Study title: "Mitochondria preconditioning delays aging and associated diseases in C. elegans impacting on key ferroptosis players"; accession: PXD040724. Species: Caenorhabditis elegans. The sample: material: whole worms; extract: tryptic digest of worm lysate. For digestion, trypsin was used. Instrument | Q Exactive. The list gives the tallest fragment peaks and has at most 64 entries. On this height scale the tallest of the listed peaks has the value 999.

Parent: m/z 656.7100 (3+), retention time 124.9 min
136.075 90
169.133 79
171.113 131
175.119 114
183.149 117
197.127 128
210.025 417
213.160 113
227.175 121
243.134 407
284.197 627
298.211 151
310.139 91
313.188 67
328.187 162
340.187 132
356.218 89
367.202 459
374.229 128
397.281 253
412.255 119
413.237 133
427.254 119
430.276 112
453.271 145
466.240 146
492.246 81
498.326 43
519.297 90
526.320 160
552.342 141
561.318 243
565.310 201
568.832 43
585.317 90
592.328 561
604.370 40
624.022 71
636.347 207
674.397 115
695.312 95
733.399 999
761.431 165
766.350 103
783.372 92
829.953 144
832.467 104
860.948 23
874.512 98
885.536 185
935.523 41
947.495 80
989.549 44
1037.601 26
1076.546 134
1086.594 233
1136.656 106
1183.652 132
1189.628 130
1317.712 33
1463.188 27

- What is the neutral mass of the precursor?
  Taking the proton mass 1.00728 off the m/z and then multiplying by 3 gives 1967.108 Da.

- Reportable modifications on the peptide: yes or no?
  No, none to report.

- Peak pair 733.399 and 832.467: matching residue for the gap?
  The observed gap, 99.068, agrees with the residue mass of valine (V), 99.068.

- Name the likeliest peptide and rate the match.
  VPLELVKLEDVPAVYQR [almost certain, 99%]

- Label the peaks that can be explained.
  [(136.075, "imm Y"), (169.133, "a2"), (175.119, "y1"), (197.127, "b2"), (340.187, "internal PLE"), (356.218, "internal LEL"), (367.202, "y6++"), (453.271, "internal PLEL"), (466.240, "y3"), (552.342, "b5"), (565.310, "y4"), (568.832, "b10++"), (636.347, "y5"), (733.399, "y6"), (829.953, "y14++"), (832.467, "y7"), (947.495, "y8"), (1076.546, "y9"), (1136.656, "b10"), (1189.628, "y10"), (1317.712, "y11")]
Probably co-isolated: AAAAANNGAAPPDLSLMALAR (3+), giving y4 430.276, y5 561.318, y6 674.397, y7 761.431, b10 783.372, y8 874.512, y9 989.549, y10 1086.594, y11 1183.652